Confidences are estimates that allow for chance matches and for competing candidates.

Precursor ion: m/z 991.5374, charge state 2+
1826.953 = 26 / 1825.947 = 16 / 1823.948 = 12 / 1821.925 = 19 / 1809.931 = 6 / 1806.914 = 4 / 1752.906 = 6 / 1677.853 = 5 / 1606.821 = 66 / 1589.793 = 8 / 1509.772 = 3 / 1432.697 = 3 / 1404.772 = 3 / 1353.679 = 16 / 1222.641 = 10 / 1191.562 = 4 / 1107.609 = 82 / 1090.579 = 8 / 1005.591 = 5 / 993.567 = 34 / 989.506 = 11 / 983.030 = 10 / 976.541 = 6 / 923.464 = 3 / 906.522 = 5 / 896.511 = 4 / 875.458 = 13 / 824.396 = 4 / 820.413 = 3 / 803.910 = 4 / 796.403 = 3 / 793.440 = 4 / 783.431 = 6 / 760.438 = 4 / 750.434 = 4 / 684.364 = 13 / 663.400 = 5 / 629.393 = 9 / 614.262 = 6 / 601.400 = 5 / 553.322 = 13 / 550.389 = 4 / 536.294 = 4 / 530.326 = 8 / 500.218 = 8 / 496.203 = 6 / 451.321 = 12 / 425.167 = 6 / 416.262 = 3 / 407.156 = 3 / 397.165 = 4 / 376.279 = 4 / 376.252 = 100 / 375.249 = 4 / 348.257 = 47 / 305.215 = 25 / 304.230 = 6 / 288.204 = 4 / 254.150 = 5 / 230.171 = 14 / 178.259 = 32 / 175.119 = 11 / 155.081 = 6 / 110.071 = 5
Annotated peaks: y1 +R (175.119), y2 +L (288.204), y3 +Q (416.262), y4 +H (553.322), y5 +M (684.364), y6 +V (783.431), y7 +L (896.511), y8 +P (993.567), y9 +N (1107.609), y10 +D (1222.641), y11 +M (1353.679), y13 +GV (1509.772), y14 +P (1606.821), y14^2 (803.910), b1 +(tmtpro)-A (376.252), b3 +PG (530.326), b4 +V (629.393), b5 +M (760.438), b6 +D (875.458), b7 +N (989.506), y4-NH3 (536.294), y8-NH3 (976.541), y9-NH3 (1090.579), y14-NH3 (1589.793), b13-NH3 (1677.853), a1 (348.257), a4 (601.400), prec-NH3^2 (983.030), internal PG (155.081), internal PGV (254.150), internal MHQ (397.165), internal PGVMD (500.218), internal PGVMDN (614.262), immonium H (110.071), tag ion (305.215)
Suggested sequence: (tmtpro)-APGVMDNPLVMHQLR, firm
PTMs: a TMTpro tag on the N-terminus
Formula: C80[13C]7H145N23[15N]2O23S2
Theoretical neutral mass: 1981.0562 Da
Explained intensity: 71%
Protein match: Myosin-6 (Myh6, Q02566)
Protein positions: 682-696
Taxon: Mus musculus
Measured neutral mass: 1981.060 Da
Order taken from the database: none

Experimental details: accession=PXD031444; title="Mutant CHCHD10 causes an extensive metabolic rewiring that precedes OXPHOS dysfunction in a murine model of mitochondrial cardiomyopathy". Species: Mus musculus. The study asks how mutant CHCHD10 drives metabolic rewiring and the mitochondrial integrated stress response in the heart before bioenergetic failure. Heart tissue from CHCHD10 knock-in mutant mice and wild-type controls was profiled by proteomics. The sample: material: heart. Digestion was done with trypsin. Tandem mass spectra were obtained on Orbitrap Fusion Lumos by means of HCD fragmentation.